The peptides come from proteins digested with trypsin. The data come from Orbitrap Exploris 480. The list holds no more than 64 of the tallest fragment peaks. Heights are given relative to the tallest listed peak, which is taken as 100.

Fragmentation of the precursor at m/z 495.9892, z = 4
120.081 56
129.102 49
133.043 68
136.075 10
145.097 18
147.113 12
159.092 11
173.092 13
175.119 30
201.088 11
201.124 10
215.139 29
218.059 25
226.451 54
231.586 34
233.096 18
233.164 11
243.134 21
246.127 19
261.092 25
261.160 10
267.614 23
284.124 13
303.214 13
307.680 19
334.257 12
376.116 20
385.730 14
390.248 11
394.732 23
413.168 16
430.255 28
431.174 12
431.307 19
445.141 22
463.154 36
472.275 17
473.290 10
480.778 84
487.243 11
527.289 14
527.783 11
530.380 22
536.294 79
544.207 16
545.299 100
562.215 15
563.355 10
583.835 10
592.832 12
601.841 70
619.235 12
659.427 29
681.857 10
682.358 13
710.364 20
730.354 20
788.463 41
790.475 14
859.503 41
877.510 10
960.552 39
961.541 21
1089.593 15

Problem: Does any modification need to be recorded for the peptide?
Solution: Yes. Modification entry: carbamidomethylation on C7.

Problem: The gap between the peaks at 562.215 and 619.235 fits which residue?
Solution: Measured gap 57.020 versus residue mass 57.021: a match to glycine (G).

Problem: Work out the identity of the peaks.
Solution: y1 +K = 147.113 | y2 +R = 303.214 | y3 +K = 431.307 | y4 +V = 530.380 | y5 +E = 659.427 | y6 +E = 788.463 | y6++ = 394.732 | y7 +A = 859.503 | y7++ = 430.255 | y8 +T = 960.552 | y8++ = 480.778 | y9 +E = 1089.593 | y9++ = 545.299 | y10++ +L = 601.841 | y11++ +C(cam) = 681.857 | y12++ +G = 710.364 | b2 +ME = 261.092 | b3 +D = 376.116 | b4 +S = 463.154 | b5 +V = 562.215 | b6 +G = 619.235 | y1-H2O = 129.102 | y6-H2O++ = 385.730 | y9-H2O++ = 536.294 | y10-H2O++ = 592.832 | b4-H2O = 445.141 | b5-H2O = 544.207 | a2 = 233.096 | int TA-CO = 145.097 | int TA = 173.092 | int AE = 201.088 | int LE-CO = 215.139 | int GC(cam) = 218.059 | int LE = 243.134 | int EDSV = 431.174 | imm(C(cam)) = 133.043 | y11++ 13C = 682.358

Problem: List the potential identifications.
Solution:
1) MEDSVGC(cam)LETAEEVKRK (0.99)